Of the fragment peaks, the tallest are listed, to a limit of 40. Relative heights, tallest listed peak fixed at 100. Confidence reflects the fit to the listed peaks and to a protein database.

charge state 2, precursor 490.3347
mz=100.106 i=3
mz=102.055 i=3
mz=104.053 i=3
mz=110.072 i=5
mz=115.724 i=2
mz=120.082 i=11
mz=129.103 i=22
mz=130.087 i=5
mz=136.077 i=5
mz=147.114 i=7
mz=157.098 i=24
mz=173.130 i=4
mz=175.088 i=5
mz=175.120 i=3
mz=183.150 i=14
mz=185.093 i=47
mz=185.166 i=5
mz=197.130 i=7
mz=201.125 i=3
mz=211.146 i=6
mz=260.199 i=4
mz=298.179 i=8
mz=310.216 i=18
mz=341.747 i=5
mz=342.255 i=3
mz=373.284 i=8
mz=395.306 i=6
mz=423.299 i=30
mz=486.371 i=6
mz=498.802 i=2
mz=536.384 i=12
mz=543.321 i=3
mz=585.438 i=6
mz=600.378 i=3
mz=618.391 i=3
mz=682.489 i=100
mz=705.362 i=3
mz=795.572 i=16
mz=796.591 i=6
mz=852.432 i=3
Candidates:
1) SPIPVLLIK (prob. 99%)
Mods: none | Intensity explained: 81% | Bond coverage: 7 of 8 | Measured neutral mass: 978.655 Da | Order not fixed by the main ion series: S1-P2
Ion assignments:
y1-H2O 129.103
y1-NH3 130.087
y1 147.114
a2 157.098
internal PI-CO 183.150
b2 185.093
internal PV 197.130
internal PI 211.146
y2 260.199
b3 298.179
internal IPV 310.216
y6++ 341.747
y3 373.284
internal IPVL 423.299
y4 486.371
internal PVLLI 536.384
y5 585.438
y6 682.489
y7 795.572

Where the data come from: Species sampled: Acididesulfobacillus acetoxydans. Sample details: strain: DSM 29876; material: cells; medium: anoxic basal medium with glycerol and yeast extract; time: mid-exponential phase; treatment: sulfate as electron acceptor (20 mM sulfate). Proteins were digested with trypsin. Which instrument and fragmentation? Orbitrap Exploris 480 and HCD.